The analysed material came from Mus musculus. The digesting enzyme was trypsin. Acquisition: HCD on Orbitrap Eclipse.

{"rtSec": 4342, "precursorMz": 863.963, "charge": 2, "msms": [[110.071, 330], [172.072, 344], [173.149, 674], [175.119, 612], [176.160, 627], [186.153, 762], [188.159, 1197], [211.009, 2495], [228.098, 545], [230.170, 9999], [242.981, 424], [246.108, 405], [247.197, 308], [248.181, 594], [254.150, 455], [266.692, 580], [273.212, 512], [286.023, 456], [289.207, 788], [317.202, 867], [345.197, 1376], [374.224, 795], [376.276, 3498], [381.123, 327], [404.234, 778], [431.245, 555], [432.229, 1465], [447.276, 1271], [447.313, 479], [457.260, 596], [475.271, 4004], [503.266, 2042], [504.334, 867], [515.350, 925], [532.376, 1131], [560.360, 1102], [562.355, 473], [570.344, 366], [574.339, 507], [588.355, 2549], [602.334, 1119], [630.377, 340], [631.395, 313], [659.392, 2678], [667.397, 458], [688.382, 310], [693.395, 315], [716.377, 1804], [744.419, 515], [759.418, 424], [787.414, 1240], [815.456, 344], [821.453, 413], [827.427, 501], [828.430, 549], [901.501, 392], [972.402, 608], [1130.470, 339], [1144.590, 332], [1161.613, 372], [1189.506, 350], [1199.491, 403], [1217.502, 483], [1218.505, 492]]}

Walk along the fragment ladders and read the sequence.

Converting the precursor at m/z 863.963 (2+) to neutral mass gives 1725.911 Da.

Beginning at water plus a proton (19.018), read the y ions from the C-terminus:
y1 376.276: +357.258 = K(+229.16)
y2 447.313: +71.037 = A
y3 504.334: +57.021 = G
y4 667.397: +163.063 = Y
y5 827.427: +160.030 = C(+57.02)
Between the last y ion and the whole peptide (MH+): 899.49 = an unassigned stretch

Take a proton (1.007) as the start and read the b series from the N-terminus:
b1 345.197: +344.190 = D with the terminal +229.16
b2 432.229: +87.032 = S
b3 503.266: +71.037 = A
b4 602.334: +99.068 = V
b5 716.377: +114.043 = N
b6 787.414: +71.037 = A

Given the precursor mass, the b ion at 787.414 and the y ion at 827.427 break bonds that are 113.08 apart: L/I

Spectrum assigned to (+229.16)-DSAVNAIC(+57.02)YGAK(+229.16) (calc. 1725.913 Da). The mass differences alone cannot distinguish L from I.

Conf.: 99%
Annotated peaks:
tag ion: 230.170
a3: 475.271
y1: 376.276
b3: 503.266
b5: 716.377
b2: 432.229
b1: 345.197
b6: 787.414
b4: 602.334
a1: 317.202
y3: 504.334
a2: 404.234
a4: 574.339
y5: 827.427
y2: 447.313
y4: 667.397
a6: 759.418
int. C(+57.02)YG: 381.123
a5: 688.382